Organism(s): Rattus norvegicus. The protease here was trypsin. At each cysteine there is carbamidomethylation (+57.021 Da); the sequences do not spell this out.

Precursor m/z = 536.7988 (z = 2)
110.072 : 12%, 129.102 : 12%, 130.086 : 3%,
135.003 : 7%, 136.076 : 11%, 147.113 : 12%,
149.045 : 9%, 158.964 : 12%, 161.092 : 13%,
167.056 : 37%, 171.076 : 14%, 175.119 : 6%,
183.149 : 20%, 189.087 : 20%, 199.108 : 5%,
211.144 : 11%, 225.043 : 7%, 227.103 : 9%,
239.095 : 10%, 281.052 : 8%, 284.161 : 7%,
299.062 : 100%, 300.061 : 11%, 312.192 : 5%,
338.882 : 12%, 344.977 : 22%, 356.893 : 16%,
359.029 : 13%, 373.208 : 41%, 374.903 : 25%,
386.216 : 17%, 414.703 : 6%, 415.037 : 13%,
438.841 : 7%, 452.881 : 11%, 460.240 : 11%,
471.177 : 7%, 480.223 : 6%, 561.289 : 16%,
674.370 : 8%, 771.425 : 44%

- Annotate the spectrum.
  [(129.102, "y1-H2O+"), (130.086, "y1-NH3+"), (147.113, "y1+"), (161.092, "a2+"), (171.076, "b2-H2O+"), (189.087, "b2+"), (284.161, "b3-H2O+"), (312.192, "int. PLT"), (373.208, "y3+"), (386.216, "y7++"), (460.240, "y4+"), (561.289, "y5+"), (674.370, "y6+"), (771.425, "y7+")]

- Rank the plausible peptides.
    TSIPLTSPQ[+0.9840]K - 0.98